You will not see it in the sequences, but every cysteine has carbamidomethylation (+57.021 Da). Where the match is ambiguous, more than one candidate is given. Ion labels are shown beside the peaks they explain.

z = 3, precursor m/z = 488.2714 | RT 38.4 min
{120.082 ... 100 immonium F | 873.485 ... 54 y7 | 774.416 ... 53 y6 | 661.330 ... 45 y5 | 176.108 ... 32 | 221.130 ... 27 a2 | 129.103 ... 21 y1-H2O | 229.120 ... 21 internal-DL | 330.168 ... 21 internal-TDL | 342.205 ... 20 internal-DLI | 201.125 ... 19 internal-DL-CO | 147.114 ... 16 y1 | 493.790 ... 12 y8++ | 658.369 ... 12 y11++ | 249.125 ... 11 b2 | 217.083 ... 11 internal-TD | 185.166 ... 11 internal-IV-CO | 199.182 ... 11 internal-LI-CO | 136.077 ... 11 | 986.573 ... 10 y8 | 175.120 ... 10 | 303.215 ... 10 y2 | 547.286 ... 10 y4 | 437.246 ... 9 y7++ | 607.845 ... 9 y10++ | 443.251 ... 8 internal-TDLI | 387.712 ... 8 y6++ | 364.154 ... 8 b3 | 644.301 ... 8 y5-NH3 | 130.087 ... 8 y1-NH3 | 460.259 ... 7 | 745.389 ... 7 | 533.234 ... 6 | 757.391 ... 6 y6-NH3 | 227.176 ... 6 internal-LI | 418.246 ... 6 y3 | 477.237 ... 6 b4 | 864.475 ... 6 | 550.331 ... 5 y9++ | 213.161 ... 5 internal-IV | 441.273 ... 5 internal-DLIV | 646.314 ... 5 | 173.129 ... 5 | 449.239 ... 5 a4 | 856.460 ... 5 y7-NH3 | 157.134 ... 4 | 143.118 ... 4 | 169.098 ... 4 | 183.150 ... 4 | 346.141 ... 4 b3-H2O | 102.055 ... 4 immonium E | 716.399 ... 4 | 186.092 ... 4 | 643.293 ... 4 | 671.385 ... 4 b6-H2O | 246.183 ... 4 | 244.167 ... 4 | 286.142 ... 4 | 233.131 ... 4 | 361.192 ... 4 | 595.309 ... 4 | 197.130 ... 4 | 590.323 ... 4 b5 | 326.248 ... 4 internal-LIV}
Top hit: FTDLIVINEDRK
Match probability: 0.99
Molecular formula: C65H107N17O21
Monoisotopic mass: 1461.7827 Da
Share of listed intensity explained: 81%
Bonds covered: 11 of 11
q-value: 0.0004
Specificity: one end was not made by the enzyme
Residues whose order the peaks leave open: none

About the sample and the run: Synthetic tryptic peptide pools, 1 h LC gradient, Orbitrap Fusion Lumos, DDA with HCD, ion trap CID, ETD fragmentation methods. Sample conditions: run type: standard; material: synthetic tryptic peptide pool. Dissociation method: HCD. These are synthetic peptides, not a digest.